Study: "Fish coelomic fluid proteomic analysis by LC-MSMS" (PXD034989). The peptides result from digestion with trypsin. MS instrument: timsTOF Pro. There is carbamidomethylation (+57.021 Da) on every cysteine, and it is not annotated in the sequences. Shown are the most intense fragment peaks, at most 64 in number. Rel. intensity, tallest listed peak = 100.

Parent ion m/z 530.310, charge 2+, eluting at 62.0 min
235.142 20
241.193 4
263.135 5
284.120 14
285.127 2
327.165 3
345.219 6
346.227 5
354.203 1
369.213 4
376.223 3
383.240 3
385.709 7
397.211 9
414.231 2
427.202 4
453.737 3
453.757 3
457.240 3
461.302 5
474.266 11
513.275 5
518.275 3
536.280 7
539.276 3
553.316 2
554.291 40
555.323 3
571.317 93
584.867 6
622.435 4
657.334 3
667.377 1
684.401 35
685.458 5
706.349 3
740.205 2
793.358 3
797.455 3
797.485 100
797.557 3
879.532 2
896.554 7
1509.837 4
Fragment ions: 345.219 is y3 +GLR; 474.266 is y4 +E; 571.317 is y5 +P; 684.401 is y6 +I; 797.485 is y7 +L; 896.554 is y8 +V; 263.135 is b2 +YV; 376.223 is b3 +L; 457.240 is y4-NH3; 554.291 is y5-NH3; 667.377 is y6-NH3; 879.532 is y8-NH3; 235.142 is a2; 284.120 is PEG internal
Best candidate: YVLIPEGLR
Confidence in the match: near certain
Modified residues: none | Chemical formula: C50H82N12O13 | Calculated mass: 1058.6124 Da | Cleavages seen: 6 of 8 | Measured neutral mass: 1058.605 Da | Order taken from the database: G7-R9